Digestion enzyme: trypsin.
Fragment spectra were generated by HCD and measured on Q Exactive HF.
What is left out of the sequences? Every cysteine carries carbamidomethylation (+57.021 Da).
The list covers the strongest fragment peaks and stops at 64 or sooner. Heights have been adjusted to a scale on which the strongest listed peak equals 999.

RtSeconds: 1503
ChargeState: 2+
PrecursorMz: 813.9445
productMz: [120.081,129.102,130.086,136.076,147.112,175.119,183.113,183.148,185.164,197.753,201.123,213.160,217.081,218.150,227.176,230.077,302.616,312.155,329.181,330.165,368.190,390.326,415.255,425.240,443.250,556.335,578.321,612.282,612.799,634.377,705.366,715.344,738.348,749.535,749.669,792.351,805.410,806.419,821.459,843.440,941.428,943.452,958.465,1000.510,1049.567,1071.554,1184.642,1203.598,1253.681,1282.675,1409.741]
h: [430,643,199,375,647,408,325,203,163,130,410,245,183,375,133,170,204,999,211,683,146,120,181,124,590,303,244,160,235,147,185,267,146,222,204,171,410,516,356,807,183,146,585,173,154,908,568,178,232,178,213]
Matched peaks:
147.112: y1 +K
218.150: y2 +A
821.459: y8
958.465: y9 +D[+21.9819]
1184.642: y11 +LL
201.123: b2 +IS
330.165: b3 +E
443.250: b4 +I
556.335: b5 +L
806.419: b7 +LD[+21.9819]
1000.510: b9 +HG
1071.554: b10 +A
1409.741: b13 +PIQ
705.366: b13²⁺
129.102: y1-H2O
130.086: y1-NH3
329.181: y3-NH3
941.428: y9-NH3
183.113: b2-H2O
312.155: b3-H2O
425.240: b4-H2O
415.255: a4
217.081: int SE
227.176: int IL
Potential peptides:
  ISEILLDHGAPIQAK + a sodium ion in place of a proton (+21.982 Da) (site open) - probable
Precursor neutral mass: 1625.874 Da